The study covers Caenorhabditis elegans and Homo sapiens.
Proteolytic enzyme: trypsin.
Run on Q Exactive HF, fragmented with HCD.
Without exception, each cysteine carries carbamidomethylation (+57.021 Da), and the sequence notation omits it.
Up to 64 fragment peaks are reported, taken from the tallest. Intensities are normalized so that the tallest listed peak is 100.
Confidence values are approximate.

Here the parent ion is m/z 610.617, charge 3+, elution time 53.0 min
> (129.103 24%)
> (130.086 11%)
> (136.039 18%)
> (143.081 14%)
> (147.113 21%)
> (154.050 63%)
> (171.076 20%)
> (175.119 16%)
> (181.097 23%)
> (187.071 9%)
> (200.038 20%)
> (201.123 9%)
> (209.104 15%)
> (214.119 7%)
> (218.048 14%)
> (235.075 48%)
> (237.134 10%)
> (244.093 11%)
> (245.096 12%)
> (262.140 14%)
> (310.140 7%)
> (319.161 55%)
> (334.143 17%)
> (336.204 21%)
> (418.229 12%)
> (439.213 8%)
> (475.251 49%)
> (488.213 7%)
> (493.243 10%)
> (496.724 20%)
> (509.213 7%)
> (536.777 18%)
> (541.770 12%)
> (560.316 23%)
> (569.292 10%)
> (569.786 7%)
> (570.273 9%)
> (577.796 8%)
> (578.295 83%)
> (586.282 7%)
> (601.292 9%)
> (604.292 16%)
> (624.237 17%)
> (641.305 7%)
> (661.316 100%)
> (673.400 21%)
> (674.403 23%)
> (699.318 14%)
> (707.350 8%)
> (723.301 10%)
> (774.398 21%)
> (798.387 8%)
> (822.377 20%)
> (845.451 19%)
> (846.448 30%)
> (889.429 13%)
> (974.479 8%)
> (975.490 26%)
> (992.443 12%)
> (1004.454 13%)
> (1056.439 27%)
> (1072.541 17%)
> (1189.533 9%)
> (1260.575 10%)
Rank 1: SM(ox)VVHAGQDDLGEGVGDK
Confidence in the match: high
PTMs: oxidation on M2
Molecular formula: C74H120N22O30S
Explained intensity: 47%
Backbone bonds with an ion: 15 of 17
Residues the ladder does not order: S1-M2, G7-Q8
Assigned peaks:
> (129.103 24%) y1-18
> (130.086 11%) y1-17
> (136.039 18%) unassigned
> (143.081 14%) unassigned
> (147.113 21%) y1
> (154.050 63%) unassigned
> (171.076 20%) b2-64
> (175.119 16%) unassigned
> (181.097 23%) unassigned
> (187.071 9%) unassigned
> (200.038 20%) unassigned
> (201.123 9%) unassigned
> (209.104 15%) unassigned
> (214.119 7%) internal-GVG
> (218.048 14%) unassigned
> (235.075 48%) b2
> (237.134 10%) unassigned
> (244.093 11%) internal-GEG
> (245.096 12%) unassigned
> (262.140 14%) y2
> (310.140 7%) unassigned
> (319.161 55%) y3
> (334.143 17%) b3
> (336.204 21%) internal-VVH
> (418.229 12%) y4
> (439.213 8%) unassigned
> (475.251 49%) y5
> (488.213 7%) unassigned
> (493.243 10%) unassigned
> (496.724 20%) unassigned
> (509.213 7%) unassigned
> (536.777 18%) unassigned
> (541.770 12%) unassigned
> (560.316 23%) unassigned
> (569.292 10%) unassigned
> (569.786 7%) unassigned
> (570.273 9%) b5
> (577.796 8%) unassigned
> (578.295 83%) unassigned
> (586.282 7%) y6-18
> (601.292 9%) unassigned
> (604.292 16%) y6
> (624.237 17%) unassigned
> (641.305 7%) b6
> (661.316 100%) y7
> (673.400 21%) unassigned
> (674.403 23%) unassigned
> (699.318 14%) y14(2+)
> (707.350 8%) unassigned
> (723.301 10%) unassigned
> (774.398 21%) y8
> (798.387 8%) y16(2+)
> (822.377 20%) unassigned
> (845.451 19%) unassigned
> (846.448 30%) unassigned
> (889.429 13%) y9
> (974.479 8%) unassigned
> (975.490 26%) unassigned
> (992.443 12%) b10-64
> (1004.454 13%) y10
> (1056.439 27%) b10
> (1072.541 17%) unassigned
> (1189.533 9%) y12
> (1260.575 10%) y13